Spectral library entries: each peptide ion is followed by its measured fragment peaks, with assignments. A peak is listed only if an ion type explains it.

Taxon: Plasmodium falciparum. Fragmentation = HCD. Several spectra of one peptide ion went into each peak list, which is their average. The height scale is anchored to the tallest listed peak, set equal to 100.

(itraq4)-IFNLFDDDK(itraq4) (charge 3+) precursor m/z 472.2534
145.108 26 cleaved tag
203.067 3 DD-CO internal
230.198 7 a1
231.062 3 DD internal
235.109 3 FD-CO internal
258.194 14 b1
263.104 5 FD internal
291.216 100 y1
388.233 3 y2-H2O
405.264 10 b2
406.243 34 y2
491.312 14 a3
521.271 19 y3
604.397 12 a4
618.289 5 y4-H2O
632.392 23 b4
636.299 28 y4
783.367 4 y5
How sure: almost certain

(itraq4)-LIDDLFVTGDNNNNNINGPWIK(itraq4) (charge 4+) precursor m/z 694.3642
127.087 5 GP-CO internal
145.109 11 cleaved tag
155.082 4 GP internal
159.077 2 TG internal
159.092 6 immonium W
173.129 2 VT-CO internal
183.114 2 VT-H2O internal
200.140 2 NI-CO internal
201.124 5 VT internal
228.135 2 NI internal
229.094 8 NN internal
230.078 3 DN internal
230.199 5 a1
256.146 6 PW-CO internal
258.194 13 b1
269.126 3 NGP internal
274.105 3 TGD internal
284.141 7 PW internal
291.216 81 y1
341.163 6 GPW internal
343.140 3 NNN internal
344.221 8 y4 2+
371.280 7 b2
388.148 2 TGDN internal
404.301 46 y2
455.207 2 NGPW internal
486.308 22 b3
583.325 2 b4-H2O
590.383 13 y3
601.336 100 b4
686.427 7 a5
687.435 18 y4
714.420 61 b5
744.458 15 y5
833.495 6 a6
841.475 6 y6-NH3
858.501 13 y6
861.490 23 b6
960.559 3 b7
971.586 2 y7
How sure: almost certain

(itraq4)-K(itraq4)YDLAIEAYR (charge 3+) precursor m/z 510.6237
136.076 13 immonium Y
145.109 6 cleaved tag
158.093 3 y1-NH3
175.120 9 y1
209.157 6 b1 2+
290.690 4 b2 2+
321.157 3 y2-NH3
338.184 2 y2
348.203 100 b3 2+
404.746 12 b4 2+
409.221 12 y3
417.309 1 b1
440.265 14 b5 2+
496.807 2 b6 2+
504.623 2 prec-H2O 3+
520.253 3 y4-H2O
538.265 24 y4
561.329 3 b7 2+
651.349 17 y5
695.401 6 b3
722.386 13 y6
808.485 3 b4
835.471 13 y7
879.523 5 b5
950.498 1 y8
How sure: almost certain

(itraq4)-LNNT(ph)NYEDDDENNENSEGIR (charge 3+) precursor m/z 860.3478
102.055 36 immonium E
136.076 100 immonium Y
145.109 29 cleaved tag
175.120 61 y1
184.072 19 NS-H2O internal
199.072 11 SE-H2O internal
202.083 14 NS internal
216.099 23 EN-CO internal
217.083 11 SE internal
226.083 24 EN-H2O internal
227.067 12 ED-H2O internal
229.094 29 NN internal
231.062 19 DD internal
244.094 25 EN internal
245.078 24 ED internal
345.226 58 y3
372.237 13 b2
474.269 17 y4
486.281 57 b3
561.301 30 y5
569.318 47 b4-H3PO4
675.346 65 y6
683.362 74 b5-H3PO4
786.380 14 y7-H2O
804.389 41 y7
846.427 26 b6-H3PO4
918.431 38 y8
944.407 19 b6
975.474 14 b7-H3PO4
1015.447 20 y9-NH3
1032.474 32 y9
1073.448 13 b7
1144.492 13 y10-NH3
1161.522 12 y10
How sure: almost certain

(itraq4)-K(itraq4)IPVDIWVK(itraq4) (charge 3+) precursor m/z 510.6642
145.109 12 cleaved tag
159.091 6 immonium W
169.133 7 PV-CO internal
197.128 3 PV internal
209.156 6 b1 2+
265.698 5 b2 2+
291.215 59 y1
312.155 9 PVD internal
363.759 7 b4 2+
372.272 3 y2-H2O
390.283 69 y2
417.305 7 b1
421.272 100 b5 2+
425.238 3 IPVD internal
477.813 3 b6 2+
502.395 6 a2
530.390 17 b2
576.362 55 y3
689.445 18 y4
804.475 13 y5
841.540 18 b5
954.626 5 b6
How sure: almost certain

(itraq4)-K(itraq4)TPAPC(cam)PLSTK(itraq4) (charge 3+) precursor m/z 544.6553
145.109 5 cleaved tag
209.157 2 b1 2+
230.095 6 PC(cam)-CO internal
258.090 7 PC(cam) internal
259.680 3 b2 2+
291.214 19 y1
299.201 3 b3-H2O 2+
343.725 26 b4 2+
345.219 7 y5 2+
392.263 22 y2
417.305 3 b1
425.234 2 y6 2+
461.284 3 y3-H2O
463.753 2 b6-NH3 2+
472.267 32 b6 2+
473.762 8 y7 2+
479.294 74 y3
500.343 9 b2-H2O
518.353 7 b2
538.652 2 prec-H2O 3+
574.369 3 y4-H2O
577.335 5 b8 2+
592.378 25 y4
658.449 14 a4
671.419 5 y5-H2O
686.443 59 b4
689.430 100 y5
849.463 8 y6
915.531 3 a6
943.527 5 b6
946.514 7 y7
How sure: almost certain